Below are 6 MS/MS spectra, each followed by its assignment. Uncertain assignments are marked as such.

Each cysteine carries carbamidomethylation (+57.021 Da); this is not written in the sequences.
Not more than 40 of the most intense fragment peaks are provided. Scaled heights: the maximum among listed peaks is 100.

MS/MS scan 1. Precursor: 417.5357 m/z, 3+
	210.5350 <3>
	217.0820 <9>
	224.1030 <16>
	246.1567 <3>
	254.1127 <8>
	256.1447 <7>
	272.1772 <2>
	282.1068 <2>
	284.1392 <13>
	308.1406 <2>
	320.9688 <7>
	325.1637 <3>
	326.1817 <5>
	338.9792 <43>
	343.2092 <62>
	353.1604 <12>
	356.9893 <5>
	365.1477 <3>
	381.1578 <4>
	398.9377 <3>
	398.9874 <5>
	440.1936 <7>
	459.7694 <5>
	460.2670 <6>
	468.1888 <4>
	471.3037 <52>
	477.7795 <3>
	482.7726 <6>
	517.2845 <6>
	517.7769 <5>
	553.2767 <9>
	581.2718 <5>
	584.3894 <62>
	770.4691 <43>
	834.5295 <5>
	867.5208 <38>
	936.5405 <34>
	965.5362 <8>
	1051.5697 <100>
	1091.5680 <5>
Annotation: 246.1567 [y2]; 343.2092 [y3]; 471.3037 [y4]; 584.3894 [y5]; 770.4691 [y6]; 867.5208 [y7]; 217.0820 [b2]; 326.1817 [y3-NH3]; 936.5405 [y8-H3PO4]; 1051.5697 [y9-H3PO4]; 256.1447 [internal PW-CO]; 284.1392 [internal PW]
Candidates: {"TDS[Phospho]PWIKPAR": "90%", "T[Phospho]DSPWIKPAR": "5%"}
Same sequence; the site is what is uncertain.

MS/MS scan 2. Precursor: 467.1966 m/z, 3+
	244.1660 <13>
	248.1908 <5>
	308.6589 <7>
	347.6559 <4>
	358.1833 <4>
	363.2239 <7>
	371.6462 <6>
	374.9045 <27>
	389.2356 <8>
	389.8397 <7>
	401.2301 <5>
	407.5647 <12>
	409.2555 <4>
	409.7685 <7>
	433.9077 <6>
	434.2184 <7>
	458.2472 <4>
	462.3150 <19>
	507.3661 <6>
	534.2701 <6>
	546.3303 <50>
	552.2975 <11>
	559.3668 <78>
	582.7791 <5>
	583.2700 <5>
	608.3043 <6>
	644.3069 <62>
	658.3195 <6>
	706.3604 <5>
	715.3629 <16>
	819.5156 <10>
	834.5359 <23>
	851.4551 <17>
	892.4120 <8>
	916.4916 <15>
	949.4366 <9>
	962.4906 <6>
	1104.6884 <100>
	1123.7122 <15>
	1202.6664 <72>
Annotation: 244.1660 [y2]; 892.4120 [y7]; 949.4366 [y8]; 851.4551 [y8-H3PO4]; 534.2701 [y10-H3PO4++]
Candidates: {"M[Oxidation]SSEGPPRMS[Phospho]PK": "90%"}

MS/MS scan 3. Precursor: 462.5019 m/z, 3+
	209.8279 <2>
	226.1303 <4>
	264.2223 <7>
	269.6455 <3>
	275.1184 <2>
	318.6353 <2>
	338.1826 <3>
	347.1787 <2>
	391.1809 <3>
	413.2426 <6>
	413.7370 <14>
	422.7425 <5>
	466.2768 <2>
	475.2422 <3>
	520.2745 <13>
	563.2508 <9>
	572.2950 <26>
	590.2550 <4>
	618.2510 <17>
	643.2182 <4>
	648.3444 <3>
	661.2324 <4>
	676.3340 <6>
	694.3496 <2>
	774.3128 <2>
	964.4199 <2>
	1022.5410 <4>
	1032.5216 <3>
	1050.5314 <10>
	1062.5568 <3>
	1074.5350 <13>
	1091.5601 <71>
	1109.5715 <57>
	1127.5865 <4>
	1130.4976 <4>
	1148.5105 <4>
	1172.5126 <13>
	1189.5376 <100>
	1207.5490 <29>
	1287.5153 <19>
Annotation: 618.2510 [y4]
Candidates: {"[Acetyl]-AST[Phospho]EEQY[Phospho]DLK": "25%", "[Acetyl]-AS[Phospho]TEEQY[Phospho]DLK": "20%", "[Acetyl]-AS[Phospho]T[Phospho]EEQYDLK": "10%", "none of these": "45%"}
Same sequence; the site is what is uncertain.

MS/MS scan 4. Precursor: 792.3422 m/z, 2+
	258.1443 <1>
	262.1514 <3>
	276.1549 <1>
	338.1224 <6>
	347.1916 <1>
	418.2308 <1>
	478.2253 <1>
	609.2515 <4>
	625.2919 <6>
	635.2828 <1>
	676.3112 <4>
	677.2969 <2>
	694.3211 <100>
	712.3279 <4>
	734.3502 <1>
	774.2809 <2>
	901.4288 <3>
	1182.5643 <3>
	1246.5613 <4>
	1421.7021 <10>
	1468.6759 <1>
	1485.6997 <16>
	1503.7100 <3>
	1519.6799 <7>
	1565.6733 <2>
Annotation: 276.1549 [y2]; 347.1916 [y3]; 418.2308 [y4]; 676.3112 [y6]; 901.4288 [y8]; 1246.5613 [y11]; 338.1224 [b2]; 258.1443 [y2-H2O]; 1182.5643 [y11-CH4SO]
Candidates: {"RT[Phospho]PTM[Oxidation]PQEEAAEK": "90%"}

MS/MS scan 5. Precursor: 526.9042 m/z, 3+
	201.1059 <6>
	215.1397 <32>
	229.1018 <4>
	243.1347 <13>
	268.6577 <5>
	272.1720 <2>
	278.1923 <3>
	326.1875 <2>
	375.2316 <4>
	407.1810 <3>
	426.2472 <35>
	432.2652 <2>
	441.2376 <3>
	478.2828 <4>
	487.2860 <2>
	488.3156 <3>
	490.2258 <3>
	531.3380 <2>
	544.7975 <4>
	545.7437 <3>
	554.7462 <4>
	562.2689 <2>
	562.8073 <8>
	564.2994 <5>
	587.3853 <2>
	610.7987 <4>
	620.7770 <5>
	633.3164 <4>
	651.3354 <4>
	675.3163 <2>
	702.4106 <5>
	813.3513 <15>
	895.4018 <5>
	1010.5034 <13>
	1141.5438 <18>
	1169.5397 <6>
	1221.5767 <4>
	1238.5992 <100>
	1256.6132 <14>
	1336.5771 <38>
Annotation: 272.1720 [y2]; 426.2472 [y4]; 490.2258 [y8++]; 554.7462 [y9++]; 1336.5771 [y11]; 243.1347 [b2]; 326.1875 [y6-H3PO4++]; 441.2376 [y8-H3PO4++]; 1010.5034 [y9-H3PO4]; 545.7437 [y9-H2O++]; 1141.5438 [y10-H3PO4]; 1238.5992 [y11-H3PO4]; 215.1397 [a2]; 201.1059 [internal PM-CO]; 229.1018 [internal PM]
Candidates: {"LEPMETERS[Phospho]PGPR": "95%"}

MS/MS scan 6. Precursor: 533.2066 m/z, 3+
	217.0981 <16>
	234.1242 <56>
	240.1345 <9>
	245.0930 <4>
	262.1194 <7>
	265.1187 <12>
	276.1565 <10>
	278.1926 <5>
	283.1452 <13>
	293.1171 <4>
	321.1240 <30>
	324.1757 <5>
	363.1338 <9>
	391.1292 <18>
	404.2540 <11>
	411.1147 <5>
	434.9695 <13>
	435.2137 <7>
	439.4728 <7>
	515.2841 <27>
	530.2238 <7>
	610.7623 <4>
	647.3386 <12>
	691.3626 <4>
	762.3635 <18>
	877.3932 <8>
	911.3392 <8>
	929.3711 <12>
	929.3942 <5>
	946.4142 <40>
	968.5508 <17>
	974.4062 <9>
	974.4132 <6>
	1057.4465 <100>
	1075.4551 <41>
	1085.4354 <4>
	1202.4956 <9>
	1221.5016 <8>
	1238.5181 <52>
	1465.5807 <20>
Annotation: 276.1565 [y2]; 404.2540 [y3]; 647.3386 [y5]; 324.1757 [y5++]; 762.3635 [y6]; 877.3932 [y7]; 262.1194 [b2]; 515.2841 [y4-NH3]; 946.4142 [y8-H3PO4]; 1075.4551 [y9-H3PO4]; 1238.5181 [y10-H3PO4]; 245.0930 [b2-NH3]; 234.1242 [a2]; 265.1187 [internal YE-CO]; 293.1171 [internal YE]
Candidates: {"NFYES[Phospho]DDDQKEK": "85%", "NFY[Phospho]ESDDDQKEK": "10%"}
Same sequence; the site is what is uncertain.

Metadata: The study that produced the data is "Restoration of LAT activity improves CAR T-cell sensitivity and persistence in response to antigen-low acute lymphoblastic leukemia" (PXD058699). Derived from Homo sapiens. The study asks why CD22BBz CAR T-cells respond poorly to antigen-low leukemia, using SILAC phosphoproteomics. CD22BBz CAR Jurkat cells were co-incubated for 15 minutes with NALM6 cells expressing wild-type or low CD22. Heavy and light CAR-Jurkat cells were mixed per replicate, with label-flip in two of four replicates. The peptides come from proteins digested with trypsin. The instrument was Q Exactive HF-X. Fragment peaks have been charge-reduced to 1+ wherever their charge could be determined.